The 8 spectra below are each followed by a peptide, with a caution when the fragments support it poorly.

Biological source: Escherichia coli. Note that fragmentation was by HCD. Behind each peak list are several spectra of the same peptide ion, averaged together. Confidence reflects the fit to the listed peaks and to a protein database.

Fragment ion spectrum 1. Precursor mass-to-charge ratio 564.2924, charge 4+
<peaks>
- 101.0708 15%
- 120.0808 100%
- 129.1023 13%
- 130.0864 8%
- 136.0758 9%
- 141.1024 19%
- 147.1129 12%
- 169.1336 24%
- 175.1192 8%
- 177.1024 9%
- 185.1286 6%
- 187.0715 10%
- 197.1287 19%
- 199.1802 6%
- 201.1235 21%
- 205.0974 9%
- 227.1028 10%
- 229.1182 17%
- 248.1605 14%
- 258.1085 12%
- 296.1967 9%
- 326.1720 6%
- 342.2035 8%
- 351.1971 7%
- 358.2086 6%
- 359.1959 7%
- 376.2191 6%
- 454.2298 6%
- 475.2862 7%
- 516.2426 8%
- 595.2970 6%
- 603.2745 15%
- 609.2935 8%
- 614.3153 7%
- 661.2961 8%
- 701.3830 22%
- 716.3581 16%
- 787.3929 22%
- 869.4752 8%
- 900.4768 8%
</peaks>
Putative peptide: FGQGEAAPVVAPAPAPAPEVQTK, carrying a sodium ion in place of a proton (+21.982 Da) at an undetermined site
Match confidence: fairly high, 90%
Assignments:
<peaks>
- 101.0708 15% Imm-Q
- 120.0808 100% Imm-F
- 129.1023 13% y(1)-H2O
- 130.0864 8% y(1)-NH3
- 136.0758 9% ?
- 141.1024 19% ?
- 147.1129 12% y(1)
- 169.1336 24% internal PV-CO
- 175.1192 8% ?
- 177.1024 9% a(2)
- 185.1286 6% ?
- 187.0715 10% ?
- 197.1287 19% internal PV
- 199.1802 6% ?
- 201.1235 21% internal EV-CO
- 205.0974 9% b(2)
- 227.1028 10% internal PE
- 229.1182 17% internal EV
- 248.1605 14% y(2)
- 258.1085 12% ?
- 296.1967 9% internal PVV
- 326.1720 6% internal PEV
- 342.2035 8% ?
- 351.1971 7% y(6)^2
- 358.2086 6% y(3)-H2O
- 359.1959 7% y(3)-NH3
- 376.2191 6% y(3)
- 454.2298 6% internal PEVQ
- 475.2862 7% y(4)
- 516.2426 8% ?
- 595.2970 6% ?
- 603.2745 15% ?
- 609.2935 8% ?
- 614.3153 7% ?
- 661.2961 8% ?
- 701.3830 22% y(6)
- 716.3581 16% ?
- 787.3929 22% ?
- 869.4752 8% y(8)
- 900.4768 8% ?
</peaks>

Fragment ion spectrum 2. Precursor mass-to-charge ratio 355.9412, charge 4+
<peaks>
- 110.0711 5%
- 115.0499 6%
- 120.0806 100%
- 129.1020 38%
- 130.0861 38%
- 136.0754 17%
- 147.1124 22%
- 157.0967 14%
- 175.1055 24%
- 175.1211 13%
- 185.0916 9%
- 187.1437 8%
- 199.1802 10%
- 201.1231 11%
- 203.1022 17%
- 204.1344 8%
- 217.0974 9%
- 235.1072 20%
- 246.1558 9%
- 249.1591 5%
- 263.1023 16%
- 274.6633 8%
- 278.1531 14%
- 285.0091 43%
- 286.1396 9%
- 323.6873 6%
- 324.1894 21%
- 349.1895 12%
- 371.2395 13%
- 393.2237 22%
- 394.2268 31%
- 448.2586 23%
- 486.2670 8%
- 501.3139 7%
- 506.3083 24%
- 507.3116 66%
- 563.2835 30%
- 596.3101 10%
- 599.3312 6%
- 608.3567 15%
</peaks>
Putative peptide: GGDIKDFANLKDK
Match confidence: low, 60%
Other possibilities: none of these, low, 40%
Assignments:
<peaks>
- 110.0711 5% ?
- 115.0499 6% b(2)
- 120.0806 100% Imm-F
- 129.1020 38% y(1)-H2O
- 130.0861 38% y(1)-NH3
- 136.0754 17% ?
- 147.1124 22% y(1)
- 157.0967 14% ?
- 175.1055 24% ?
- 175.1211 13% ?
- 185.0916 9% ?
- 187.1437 8% ?
- 199.1802 10% ?
- 201.1231 11% ?
- 203.1022 17% ?
- 204.1344 8% ?
- 217.0974 9% ?
- 235.1072 20% ?
- 246.1558 9% ?
- 249.1591 5% ?
- 263.1023 16% ?
- 274.6633 8% ?
- 278.1531 14% ?
- 285.0091 43% ?
- 286.1396 9% internal GDI
- 323.6873 6% ?
- 324.1894 21% ?
- 349.1895 12% ?
- 371.2395 13% ?
- 393.2237 22% ?
- 394.2268 31% ?
- 448.2586 23% ?
- 486.2670 8% ?
- 501.3139 7% ?
- 506.3083 24% ?
- 507.3116 66% ?
- 563.2835 30% ?
- 596.3101 10% ?
- 599.3312 6% y(5)-H2O
- 608.3567 15% ?
</peaks>

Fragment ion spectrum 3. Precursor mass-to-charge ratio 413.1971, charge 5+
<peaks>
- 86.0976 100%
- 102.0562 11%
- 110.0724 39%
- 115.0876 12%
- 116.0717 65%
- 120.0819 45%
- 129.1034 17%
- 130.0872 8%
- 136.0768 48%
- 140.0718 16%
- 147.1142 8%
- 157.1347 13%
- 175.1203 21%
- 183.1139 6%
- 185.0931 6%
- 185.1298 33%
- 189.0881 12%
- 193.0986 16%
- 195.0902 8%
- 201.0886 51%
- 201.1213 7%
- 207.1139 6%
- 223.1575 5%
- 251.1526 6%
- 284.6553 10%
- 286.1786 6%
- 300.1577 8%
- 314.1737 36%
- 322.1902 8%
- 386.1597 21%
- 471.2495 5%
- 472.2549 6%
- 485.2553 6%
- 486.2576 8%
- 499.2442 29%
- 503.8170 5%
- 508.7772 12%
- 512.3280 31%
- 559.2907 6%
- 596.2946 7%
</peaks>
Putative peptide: ETAAYGHFGREHFPWEK
Match confidence: low, 60%
Other possibilities: none of these, low, 40%
Assignments:
<peaks>
- 86.0976 100% ?
- 102.0562 11% a(1)
- 110.0724 39% Imm-H
- 115.0876 12% ?
- 116.0717 65% ?
- 120.0819 45% Imm-F
- 129.1034 17% y(1)-H2O
- 130.0872 8% y(1)-NH3
- 136.0768 48% Imm-Y
- 140.0718 16% ?
- 147.1142 8% y(1)
- 157.1347 13% ?
- 175.1203 21% ?
- 183.1139 6% ?
- 185.0931 6% ?
- 185.1298 33% ?
- 189.0881 12% ?
- 193.0986 16% ?
- 195.0902 8% ?
- 201.0886 51% ?
- 201.1213 7% ?
- 207.1139 6% ?
- 223.1575 5% ?
- 251.1526 6% ?
- 284.6553 10% ?
- 286.1786 6% ?
- 300.1577 8% ?
- 314.1737 36% ?
- 322.1902 8% ?
- 386.1597 21% ?
- 471.2495 5% ?
- 472.2549 6% ?
- 485.2553 6% ?
- 486.2576 8% ?
- 499.2442 29% ?
- 503.8170 5% ?
- 508.7772 12% ?
- 512.3280 31% ?
- 559.2907 6% y(4)
- 596.2946 7% b(15)^3
</peaks>

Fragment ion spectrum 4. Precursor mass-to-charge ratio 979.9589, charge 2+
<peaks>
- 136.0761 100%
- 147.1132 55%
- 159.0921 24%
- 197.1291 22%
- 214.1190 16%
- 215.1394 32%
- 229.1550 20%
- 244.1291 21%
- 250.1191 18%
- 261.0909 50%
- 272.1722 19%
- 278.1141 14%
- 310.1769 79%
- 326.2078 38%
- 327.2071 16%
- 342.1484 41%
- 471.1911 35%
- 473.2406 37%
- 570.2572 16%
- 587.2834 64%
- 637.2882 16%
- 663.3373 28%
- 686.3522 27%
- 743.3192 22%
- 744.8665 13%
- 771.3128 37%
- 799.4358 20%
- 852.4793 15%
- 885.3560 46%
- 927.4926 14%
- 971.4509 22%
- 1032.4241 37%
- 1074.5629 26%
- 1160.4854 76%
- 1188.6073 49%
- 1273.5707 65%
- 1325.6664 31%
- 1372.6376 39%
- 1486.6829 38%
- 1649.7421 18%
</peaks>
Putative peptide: E(pyro)VMEYHNFQLVNYYK
Match confidence: high, 99%
Elemental formula: C92H127N21O25S
Bond coverage: 12 of 14
Assignments:
<peaks>
- 136.0761 100% Imm-Y
- 147.1132 55% y(1)
- 159.0921 24% ?
- 197.1291 22% ?
- 214.1190 16% internal VN
- 215.1394 32% ?
- 229.1550 20% ?
- 244.1291 21% ?
- 250.1191 18% internal NY-CO
- 261.0909 50% internal ME
- 272.1722 19% ?
- 278.1141 14% internal NY
- 310.1769 79% y(2)
- 326.2078 38% ?
- 327.2071 16% internal LVN
- 342.1484 41% b(3)
- 471.1911 35% b(4)
- 473.2406 37% y(3)
- 570.2572 16% y(4)-NH3
- 587.2834 64% y(4)
- 637.2882 16% b(10)^2
- 663.3373 28% y(10)^2
- 686.3522 27% y(5)
- 743.3192 22% a(6)
- 744.8665 13% y(11)^2
- 771.3128 37% b(6)
- 799.4358 20% y(6)
- 852.4793 15% ?
- 885.3560 46% b(7)
- 927.4926 14% y(7)
- 971.4509 22% p-NH3^2
- 1032.4241 37% b(8)
- 1074.5629 26% y(8)
- 1160.4854 76% b(9)
- 1188.6073 49% y(9)
- 1273.5707 65% b(10)
- 1325.6664 31% y(10)
- 1372.6376 39% b(11)
- 1486.6829 38% b(12)
- 1649.7421 18% b(13)
</peaks>

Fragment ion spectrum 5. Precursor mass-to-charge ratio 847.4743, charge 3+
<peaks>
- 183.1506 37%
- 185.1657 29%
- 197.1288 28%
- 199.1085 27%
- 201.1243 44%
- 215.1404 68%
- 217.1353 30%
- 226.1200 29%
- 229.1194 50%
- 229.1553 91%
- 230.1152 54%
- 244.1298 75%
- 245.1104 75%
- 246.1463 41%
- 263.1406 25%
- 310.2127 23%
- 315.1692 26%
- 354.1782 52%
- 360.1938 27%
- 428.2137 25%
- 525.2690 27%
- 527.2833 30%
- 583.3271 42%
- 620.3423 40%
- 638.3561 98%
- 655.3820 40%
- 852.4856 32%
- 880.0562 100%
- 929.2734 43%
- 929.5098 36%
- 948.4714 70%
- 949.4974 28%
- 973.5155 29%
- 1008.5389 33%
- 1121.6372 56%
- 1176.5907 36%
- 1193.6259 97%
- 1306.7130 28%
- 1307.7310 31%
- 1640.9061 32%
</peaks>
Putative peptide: GGTVLNIPQQLILPDTVHEGIVIN
Match confidence: fairly high, 90%
Elemental formula: C114H190N30O35
Bond coverage: 6 of 23
Assignments:
<peaks>
- 183.1506 37% ?
- 185.1657 29% ?
- 197.1288 28% ?
- 199.1085 27% ?
- 201.1243 44% ?
- 215.1404 68% ?
- 217.1353 30% ?
- 226.1200 29% ?
- 229.1194 50% y(2)-NH3
- 229.1553 91% ?
- 230.1152 54% ?
- 244.1298 75% ?
- 245.1104 75% ?
- 246.1463 41% y(2)
- 263.1406 25% ?
- 310.2127 23% ?
- 315.1692 26% b(4)
- 354.1782 52% internal PQQ
- 360.1938 27% ?
- 428.2137 25% ?
- 525.2690 27% b(6)-NH3
- 527.2833 30% ?
- 583.3271 42% ?
- 620.3423 40% ?
- 638.3561 98% b(7)-NH3
- 655.3820 40% b(7)
- 852.4856 32% ?
- 880.0562 100% ?
- 929.2734 43% ?
- 929.5098 36% ?
- 948.4714 70% ?
- 949.4974 28% ?
- 973.5155 29% ?
- 1008.5389 33% ?
- 1121.6372 56% b(11)
- 1176.5907 36% y(11)-NH3
- 1193.6259 97% y(11)
- 1306.7130 28% y(12)
- 1307.7310 31% y(12)+i
- 1640.9061 32% ?
</peaks>

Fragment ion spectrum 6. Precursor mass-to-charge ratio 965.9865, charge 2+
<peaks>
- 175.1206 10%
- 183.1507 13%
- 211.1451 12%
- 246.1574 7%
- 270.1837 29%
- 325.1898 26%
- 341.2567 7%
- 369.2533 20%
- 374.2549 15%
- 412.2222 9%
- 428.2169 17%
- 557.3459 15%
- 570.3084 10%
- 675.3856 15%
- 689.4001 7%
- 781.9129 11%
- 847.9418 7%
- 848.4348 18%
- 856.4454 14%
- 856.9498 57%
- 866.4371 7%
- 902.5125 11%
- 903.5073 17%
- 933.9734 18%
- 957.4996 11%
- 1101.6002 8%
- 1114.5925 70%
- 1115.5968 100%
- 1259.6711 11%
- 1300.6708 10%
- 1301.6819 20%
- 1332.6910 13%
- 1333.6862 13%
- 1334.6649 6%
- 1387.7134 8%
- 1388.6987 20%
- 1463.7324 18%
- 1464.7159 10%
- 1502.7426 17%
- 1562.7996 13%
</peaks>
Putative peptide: FAPLN(deam)SWPDNVSLDKAR
Match confidence: fairly high, 85%
Other possibilities: FAPLNSWPDN(deam)VSLDKAR, very low, 10%
These differ only in where the modification sits.
Elemental formula: C87H131N23O27
Bond coverage: 10 of 16
Assignments (first sequence):
<peaks>
- 175.1206 10% y(1)
- 183.1507 13% ?
- 211.1451 12% ?
- 246.1574 7% y(2)
- 270.1837 29% ?
- 325.1898 26% ?
- 341.2567 7% ?
- 369.2533 20% ?
- 374.2549 15% y(3)
- 412.2222 9% ?
- 428.2169 17% ?
- 557.3459 15% ?
- 570.3084 10% ?
- 675.3856 15% ?
- 689.4001 7% y(6)
- 781.9129 11% ?
- 847.9418 7% y(15)-H2O^2
- 848.4348 18% y(15)-NH3^2
- 856.4454 14% ?
- 856.9498 57% y(15)^2
- 866.4371 7% ?
- 902.5125 11% y(8)
- 903.5073 17% ?
- 933.9734 18% ?
- 957.4996 11% ?
- 1101.6002 8% ?
- 1114.5925 70% y(10)
- 1115.5968 100% ?
- 1259.6711 11% ?
- 1300.6708 10% y(11)
- 1301.6819 20% ?
- 1332.6910 13% ?
- 1333.6862 13% ?
- 1334.6649 6% ?
- 1387.7134 8% y(12)
- 1388.6987 20% ?
- 1463.7324 18% ?
- 1464.7159 10% ?
- 1502.7426 17% y(13)
- 1562.7996 13% ?
</peaks>

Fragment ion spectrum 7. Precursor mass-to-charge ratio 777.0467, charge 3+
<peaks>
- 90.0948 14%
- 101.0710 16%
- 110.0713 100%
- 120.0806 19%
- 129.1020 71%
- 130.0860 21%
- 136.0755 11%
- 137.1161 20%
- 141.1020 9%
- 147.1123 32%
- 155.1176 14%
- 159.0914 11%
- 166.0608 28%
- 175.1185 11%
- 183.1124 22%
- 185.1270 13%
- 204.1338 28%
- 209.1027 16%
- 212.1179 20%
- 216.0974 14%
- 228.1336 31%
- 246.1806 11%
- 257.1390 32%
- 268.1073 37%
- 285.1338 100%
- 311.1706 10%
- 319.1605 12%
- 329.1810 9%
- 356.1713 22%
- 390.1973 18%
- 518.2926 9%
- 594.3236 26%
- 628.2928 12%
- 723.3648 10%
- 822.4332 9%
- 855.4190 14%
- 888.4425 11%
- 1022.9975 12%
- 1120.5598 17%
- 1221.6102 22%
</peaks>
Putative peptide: FHAGANVGC(cam)GRDHTLFAKADGK
Match confidence: fairly high, 90%
Elemental formula: C100H153N33O30S
Bond coverage: 7 of 21
Assignments:
<peaks>
- 90.0948 14% ?
- 101.0710 16% ?
- 110.0713 100% Imm-H
- 120.0806 19% Imm-F
- 129.1020 71% y(1)-H2O
- 130.0860 21% y(1)-NH3
- 136.0755 11% ?
- 137.1161 20% ?
- 141.1020 9% ?
- 147.1123 32% y(1)
- 155.1176 14% ?
- 159.0914 11% ?
- 166.0608 28% ?
- 175.1185 11% ?
- 183.1124 22% ?
- 185.1270 13% ?
- 204.1338 28% y(2)
- 209.1027 16% internal HA
- 212.1179 20% ?
- 216.0974 14% ?
- 228.1336 31% ?
- 246.1806 11% ?
- 257.1390 32% a(2)
- 268.1073 37% ?
- 285.1338 100% b(2)
- 311.1706 10% ?
- 319.1605 12% y(3)
- 329.1810 9% ?
- 356.1713 22% b(3)
- 390.1973 18% y(4)
- 518.2926 9% y(5)
- 594.3236 26% ?
- 628.2928 12% ?
- 723.3648 10% ?
- 822.4332 9% ?
- 855.4190 14% ?
- 888.4425 11% ?
- 1022.9975 12% y(20)^2
- 1120.5598 17% ?
- 1221.6102 22% ?
</peaks>

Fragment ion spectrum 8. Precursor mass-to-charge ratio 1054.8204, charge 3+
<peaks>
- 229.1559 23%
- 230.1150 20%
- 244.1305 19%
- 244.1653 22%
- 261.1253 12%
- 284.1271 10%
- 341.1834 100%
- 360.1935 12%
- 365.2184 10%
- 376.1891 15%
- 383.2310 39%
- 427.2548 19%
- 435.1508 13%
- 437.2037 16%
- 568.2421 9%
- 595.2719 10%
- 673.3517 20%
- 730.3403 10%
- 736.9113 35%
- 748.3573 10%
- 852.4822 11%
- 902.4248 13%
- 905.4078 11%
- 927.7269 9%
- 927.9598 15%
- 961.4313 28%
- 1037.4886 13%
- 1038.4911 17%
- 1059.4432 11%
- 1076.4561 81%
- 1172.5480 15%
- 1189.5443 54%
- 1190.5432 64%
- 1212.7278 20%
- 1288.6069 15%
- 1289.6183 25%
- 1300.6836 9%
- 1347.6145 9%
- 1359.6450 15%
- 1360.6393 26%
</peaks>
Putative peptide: FDGDITVQLQ(deam)GDGPMN(deam)LAVIN(deam)GNNNQQMR
Match confidence: low, 40%
Other possibilities: FDGDITVQ(deam)LQGDGPMN(deam)LAVIN(deam)GNNNQQMR, very low, 30%; none of these, very low, 30%
These differ only in where the modification sits.
Assignments (first sequence):
<peaks>
- 229.1559 23% ?
- 230.1150 20% ?
- 244.1305 19% ?
- 244.1653 22% ?
- 261.1253 12% ?
- 284.1271 10% ?
- 341.1834 100% ?
- 360.1935 12% ?
- 365.2184 10% ?
- 376.1891 15% ?
- 383.2310 39% ?
- 427.2548 19% ?
- 435.1508 13% b(4)
- 437.2037 16% ?
- 568.2421 9% ?
- 595.2719 10% y(10)^2
- 673.3517 20% ?
- 730.3403 10% b(7)-H2O
- 736.9113 35% ?
- 748.3573 10% b(7)
- 852.4822 11% ?
- 902.4248 13% ?
- 905.4078 11% ?
- 927.7269 9% ?
- 927.9598 15% ?
- 961.4313 28% y(8)
- 1037.4886 13% ?
- 1038.4911 17% ?
- 1059.4432 11% y(9)-NH3
- 1076.4561 81% y(9)
- 1172.5480 15% ?
- 1189.5443 54% y(10)
- 1190.5432 64% y(10)+i
- 1212.7278 20% ?
- 1288.6069 15% y(11)
- 1289.6183 25% ?
- 1300.6836 9% ?
- 1347.6145 9% b(13)
- 1359.6450 15% y(12)
- 1360.6393 26% ?
</peaks>